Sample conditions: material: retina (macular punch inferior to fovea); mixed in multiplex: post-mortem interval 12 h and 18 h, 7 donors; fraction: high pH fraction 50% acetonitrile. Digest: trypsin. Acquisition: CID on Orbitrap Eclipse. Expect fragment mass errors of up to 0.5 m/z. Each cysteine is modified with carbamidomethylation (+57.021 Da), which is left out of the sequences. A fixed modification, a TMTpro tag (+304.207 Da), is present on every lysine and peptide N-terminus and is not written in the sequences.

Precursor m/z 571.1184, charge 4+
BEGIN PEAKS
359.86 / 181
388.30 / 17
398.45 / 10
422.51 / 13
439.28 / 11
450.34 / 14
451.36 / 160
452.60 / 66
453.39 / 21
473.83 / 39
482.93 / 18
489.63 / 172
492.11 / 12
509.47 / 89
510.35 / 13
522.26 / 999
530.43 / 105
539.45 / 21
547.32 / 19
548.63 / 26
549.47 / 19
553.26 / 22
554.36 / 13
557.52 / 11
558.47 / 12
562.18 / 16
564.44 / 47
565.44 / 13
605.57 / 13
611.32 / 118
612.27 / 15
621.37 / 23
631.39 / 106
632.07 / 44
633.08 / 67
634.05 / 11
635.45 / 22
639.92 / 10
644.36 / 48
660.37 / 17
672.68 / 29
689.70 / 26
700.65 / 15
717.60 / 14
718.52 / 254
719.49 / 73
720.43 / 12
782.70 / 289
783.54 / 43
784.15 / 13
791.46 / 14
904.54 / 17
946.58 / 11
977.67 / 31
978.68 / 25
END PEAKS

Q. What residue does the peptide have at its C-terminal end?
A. Lysine, i.e. K.

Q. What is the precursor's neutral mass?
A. The m/z less the proton mass (1.00728), all multiplied by 4, is 2280.444 Da.

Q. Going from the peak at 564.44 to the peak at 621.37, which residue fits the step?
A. Gap 56.93: glycine (G), residue mass 57.02.

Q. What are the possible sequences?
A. LLEMILNKPGLK [confident]

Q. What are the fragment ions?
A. 451.36 [y1], 564.44 [y2], 621.37 [y3], 718.52 [y4], 359.86 [y4(2+)], 633.08 [y6(2+)], 689.70 [y7(2+)], 509.47 [b6(2+)], 782.70 [b8(2+)], 522.26 [b8(3+)], 565.44 [y2+i], 719.49 [y4+i]

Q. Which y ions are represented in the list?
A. y1, y2, y3, y4, y6 and y7.

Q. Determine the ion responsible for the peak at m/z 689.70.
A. Peak m/z 689.70 -> y7(2+): the last 7 residues (LNKPGLK), charge 2+.